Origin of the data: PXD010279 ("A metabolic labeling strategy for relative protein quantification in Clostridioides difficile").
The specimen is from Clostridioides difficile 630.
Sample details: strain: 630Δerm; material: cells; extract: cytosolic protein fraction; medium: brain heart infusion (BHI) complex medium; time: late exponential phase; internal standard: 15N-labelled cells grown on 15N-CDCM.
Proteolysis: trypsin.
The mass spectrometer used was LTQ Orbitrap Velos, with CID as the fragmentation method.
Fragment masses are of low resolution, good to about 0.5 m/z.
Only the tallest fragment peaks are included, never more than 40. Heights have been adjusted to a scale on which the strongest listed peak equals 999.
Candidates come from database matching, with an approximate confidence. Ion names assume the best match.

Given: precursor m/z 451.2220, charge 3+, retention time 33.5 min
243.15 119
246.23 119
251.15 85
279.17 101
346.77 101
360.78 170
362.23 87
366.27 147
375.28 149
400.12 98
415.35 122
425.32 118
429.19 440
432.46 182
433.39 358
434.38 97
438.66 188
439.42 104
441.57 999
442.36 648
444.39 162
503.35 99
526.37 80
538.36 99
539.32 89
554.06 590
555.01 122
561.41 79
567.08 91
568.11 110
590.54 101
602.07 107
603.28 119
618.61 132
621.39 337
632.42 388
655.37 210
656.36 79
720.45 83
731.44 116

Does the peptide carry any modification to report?
None.

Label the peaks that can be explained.
360.78: b6++ | 366.27: y6++ | 375.28: y3 | 425.32: b7++ | 503.35: y4 | 561.41: y9++ | 603.28: b10++ or b5-H2O | 621.39: b5 | 632.42: y5 | 720.45: b6 | 731.44: y6

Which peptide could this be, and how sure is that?
DDKYVVEQPMK
Probability: 0.99

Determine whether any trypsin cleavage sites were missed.
The missed-cleavage count is 1, with no cut after K3.

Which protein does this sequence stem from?
Acetate kinase (ackA, Q18B36), residues 49 to 59.